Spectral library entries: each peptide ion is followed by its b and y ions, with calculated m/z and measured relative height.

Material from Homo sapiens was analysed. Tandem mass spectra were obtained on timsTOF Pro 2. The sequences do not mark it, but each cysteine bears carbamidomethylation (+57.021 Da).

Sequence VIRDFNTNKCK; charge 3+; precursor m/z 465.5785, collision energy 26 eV
307.1435 [248] (y2)
373.2032 [572] (b6^2)
423.7271 [166] (b7^2)
435.2384 [207] (y3)
484.2878 [450] (b4)
544.7960 [504] (b9^2)
549.2814 [387] (y4)
591.7878 [864] (y9^2)
631.3562 [500] (b5)
648.3299 [999] (y10^2)
650.3290 [428] (y5)
745.3992 [243] (b6)
764.3719 [203] (y6)
846.4468 [373] (b7)
1026.4673 [391] (y8)
1088.5847 [175] (b9)

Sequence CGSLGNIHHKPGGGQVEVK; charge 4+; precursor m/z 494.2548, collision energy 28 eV
246.1812 [465] (y2)
305.0914 [351] (b3)
375.2238 [452] (y3)
418.1755 [342] (b4)
435.7376 [484] (y9^2)
474.2922 [46] (y4)
601.2984 [351] (b11^2)
636.8440 [497] (y12^2)
702.3239 [351] (b7)
716.3937 [383] (y7)
750.8599 [511] (b15^2)
773.4152 [292] (y8)
778.9182 [593] (y15^2)
835.4603 [999] (y16^2)
870.4680 [479] (y9)
998.5629 [196] (y10)
1104.5367 [210] (b10)

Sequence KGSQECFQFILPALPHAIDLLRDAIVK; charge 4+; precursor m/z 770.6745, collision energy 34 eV
345.6474 [80] (b6^2)
401.2143 [66] (b4)
407.7609 [141] (y7^2)
419.1816 [72] (b7^2)
430.3024 [62] (y4)
464.3029 [58] (y8^2)
483.2109 [135] (b8^2)
530.2569 [55] (b5)
545.3293 [53] (y5)
556.7451 [118] (b9^2)
613.2872 [144] (b10^2)
669.8292 [89] (b11^2)
682.4064 [101] (y12^2)
690.2875 [70] (b6)
701.4304 [111] (y6)
730.9328 [114] (y13^2)
787.4749 [101] (y14^2)
814.5145 [47] (y7)
822.9934 [69] (y15^2)
837.3560 [32] (b7)
871.5198 [999] (y16^2)
927.5986 [47] (y8)
928.0618 [102] (y17^2)
965.4146 [104] (b8)
984.6039 [66] (y18^2)
1019.5326 [69] (b18^2)
1042.6255 [44] (y9)
1058.1381 [69] (y19^2)
1112.4829 [58] (b9)
1122.1674 [73] (y20^2)
1133.5881 [89] (b20^2)
1225.5670 [103] (b10)
1226.7467 [63] (y11)
1338.6511 [64] (b11)
1460.8584 [62] (y13)

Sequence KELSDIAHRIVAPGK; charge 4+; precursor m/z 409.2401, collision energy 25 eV
204.1343 [111] (y2)
258.1448 [123] (b2)
301.1870 [691] (y3)
370.7425 [163] (y7^2)
371.2289 [283] (b3)
372.2242 [391] (y4)
439.2720 [693] (y8^2)
458.2609 [109] (b4)
471.2926 [132] (y5)
474.7905 [955] (y9^2)
525.7881 [122] (b9^2)
531.3326 [193] (y10^2)
573.2878 [999] (b5)
582.3302 [154] (b10^2)
584.3766 [103] (y6)
588.8460 [225] (y11^2)
631.8644 [225] (b11^2)
632.3621 [464] (y12^2)
667.3830 [234] (b12^2)
686.3719 [182] (b6)
688.9041 [104] (y13^2)
740.4777 [116] (y7)
744.4201 [10] (b14^2)
757.4091 [31] (b7)
877.5366 [143] (y8)
894.4680 [83] (b8)
948.5738 [111] (y9)
1061.6578 [77] (y10)
1163.6531 [52] (b10)
1176.6848 [66] (y11)

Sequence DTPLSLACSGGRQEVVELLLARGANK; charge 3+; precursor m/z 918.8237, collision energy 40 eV
514.2507 [347] (b5)
616.3525 [436] (y6)
641.8957 [318] (y12^2)
698.3719 [999] (b7)
706.4170 [106] (y13^2)
729.4366 [512] (y7)
736.8436 [343] (b14^2)
770.4463 [102] (y14^2)
835.9120 [542] (b16^2)
842.5207 [436] (y8)
877.0076 [372] (y16^2)
955.6047 [182] (y9)
956.9753 [432] (b18^2)
1064.5682 [288] (y20^2)
1084.6473 [334] (y10)
1105.5779 [411] (b21^2)
1121.1102 [364] (y21^2)
1164.6262 [461] (y22^2)
1183.6284 [457] (b22^2)
1221.1683 [385] (y23^2)
1269.6947 [398] (y24^2)
1304.6792 [356] (b25^2)

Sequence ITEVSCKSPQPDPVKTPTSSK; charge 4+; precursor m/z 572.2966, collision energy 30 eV
215.1390 [539] (b2)
344.1816 [244] (b3)
422.2245 [511] (y4)
443.2500 [583] (b4)
472.7742 [555] (y9^2)
519.2773 [755] (y5)
578.8140 [316] (y11^2)
620.3250 [461] (y6)
642.8433 [999] (y12^2)
691.3698 [588] (y13^2)
720.3454 [389] (b13^2)
734.8857 [838] (y14^2)
748.4199 [455] (y7)
798.9332 [50] (y15^2)
818.4077 [461] (b7)
847.4883 [344] (y8)
878.9485 [577] (y16^2)
905.4397 [677] (b8)
922.4645 [638] (y17^2)
944.5411 [361] (y9)
971.9988 [627] (y18^2)
1002.4924 [117] (b9)
1059.5681 [705] (y10)
1156.6208 [305] (y11)

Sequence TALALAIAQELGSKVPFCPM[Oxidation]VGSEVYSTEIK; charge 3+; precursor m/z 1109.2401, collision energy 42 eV
357.2133 [451] (b4)
470.2973 [429] (b5)
490.2871 [310] (y4)
541.3344 [418] (b6)
577.3192 [391] (y5)
654.4185 [310] (b7)
679.8290 [695] (y12^2)
684.3983 [673] (b14^2)
725.4556 [195] (b8)
728.3554 [581] (y13^2)
733.9325 [679] (b15^2)
740.3825 [635] (y6)
782.4589 [461] (b16^2)
808.3707 [559] (y14^2)
853.5142 [423] (b9)
930.4313 [570] (y16^2)
936.0084 [49] (b18^2)
968.4935 [592] (y8)
979.9656 [570] (y17^2)
982.5568 [706] (b10)
984.5348 [331] (b19^2)
1044.0131 [266] (y18^2)
1055.5255 [168] (y9)
1087.5291 [500] (y19^2)
1095.6409 [315] (b11)
1107.5867 [928] (b21^2)
1112.5470 [125] (y10)
1116.0398 [999] (y20^2)
1136.0974 [608] (b22^2)
1152.6624 [407] (b12)
1172.5818 [777] (y21^2)
1211.6154 [326] (y11)
1237.1031 [282] (y22^2)
1239.6943 [277] (b13)
1293.6689 [739] (b25^2)
1301.1324 [386] (y23^2)
1336.6510 [320] (y24^2)
1367.7893 [282] (b14)
1375.2006 [586] (b26^2)
1393.1930 [299] (y25^2)
1418.7167 [337] (b27^2)
1428.7115 [445] (y26^2)
1455.7036 [386] (y13)
1466.8577 [472] (b15)
1590.3038 [49] (b30^2)

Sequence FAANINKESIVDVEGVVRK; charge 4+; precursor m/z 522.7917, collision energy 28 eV
219.1128 [155] (b2)
279.6897 [161] (y5^2)
290.1499 [92] (b3)
303.2139 [106] (y2)
344.2110 [128] (y6^2)
393.7452 [175] (y7^2)
402.2823 [403] (y3)
404.1928 [99] (b4)
444.7323 [161] (b8^2)
451.2587 [370] (y8^2)
488.2484 [140] (b9^2)
500.7929 [142] (y9^2)
501.3507 [235] (y4)
517.2769 [56] (b5)
557.3350 [153] (y10^2)
558.3722 [846] (y5)
594.3246 [77] (b11^2)
600.8510 [83] (y11^2)
631.3198 [96] (b6)
651.8381 [156] (b12^2)
665.3723 [169] (y12^2)
687.4148 [999] (y6)
701.3723 [100] (b13^2)
729.4197 [120] (y13^2)
759.4148 [48] (b7)
786.4412 [194] (y14^2)
786.4832 [176] (y7)
842.9832 [118] (y15^2)
888.4574 [47] (b8)
900.0047 [78] (y16^2)
901.5101 [414] (y8)
935.5233 [36] (y17^2)
971.5233 [94] (b18^2)
975.4894 [110] (b9)
1000.5786 [245] (y9)
1088.5735 [115] (b10)
1187.6418 [89] (b11)
1200.6947 [9] (y11)
1302.6688 [51] (b12)

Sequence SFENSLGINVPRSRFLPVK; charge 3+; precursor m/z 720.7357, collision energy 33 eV
235.1077 [213] (b2)
364.1503 [506] (b3)
478.1932 [357] (b4)
550.3404 [273] (y9^2)
565.2253 [151] (b5)
599.8746 [255] (y10^2)
656.8961 [283] (y11^2)
678.3093 [223] (b6)
713.4380 [243] (y12^2)
741.9488 [967] (y13^2)
798.4908 [295] (y14^2)
842.0068 [228] (y15^2)
848.4149 [174] (b8)
899.0283 [999] (y16^2)
963.5496 [513] (y17^2)
1007.5471 [536] (b18^2)
1061.5262 [156] (b10)
1099.6735 [201] (y9)

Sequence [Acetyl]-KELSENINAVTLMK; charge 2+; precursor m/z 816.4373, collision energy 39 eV
278.1533 [598] (y2)
300.1554 [865] (b2)
413.2395 [820] (b3)
591.3535 [999] (y5)
743.3570 [606] (b6)
776.4335 [321] (y7)
1219.6351 [80] (y11)
1241.6372 [464] (b11)
1354.7213 [598] (b12)

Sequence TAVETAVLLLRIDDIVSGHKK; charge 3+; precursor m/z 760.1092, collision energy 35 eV
272.1605 [164] (b3)
275.2078 [135] (y2)
384.7400 [164] (y7^2)
401.2031 [334] (b4)
412.2667 [139] (y3)
442.2534 [162] (y8^2)
499.7669 [143] (y9^2)
502.2508 [125] (b5)
556.3090 [77] (y10^2)
556.3202 [140] (y5)
573.2878 [356] (b6)
584.3585 [264] (b11^2)
634.3595 [143] (y11^2)
640.9005 [139] (b12^2)
655.3886 [164] (y6)
672.3563 [125] (b7)
690.9016 [382] (y12^2)
698.4139 [164] (b13^2)
747.4435 [129] (y13^2)
755.9274 [86] (b14^2)
768.4727 [117] (y7)
785.4404 [77] (b8)
803.9856 [701] (y14^2)
812.4694 [134] (b15^2)
853.5198 [610] (y15^2)
883.4996 [170] (y8)
889.0383 [822] (y16^2)
898.5244 [98] (b9)
939.5622 [895] (y17^2)
998.5266 [233] (y9)
1002.5599 [190] (b19^2)
1004.0835 [999] (y18^2)
1011.6085 [162] (b10)
1053.6177 [628] (y19^2)
1089.1362 [187] (y20^2)
1111.6106 [89] (y10)
1167.7096 [178] (b11)
1280.7937 [67] (b12)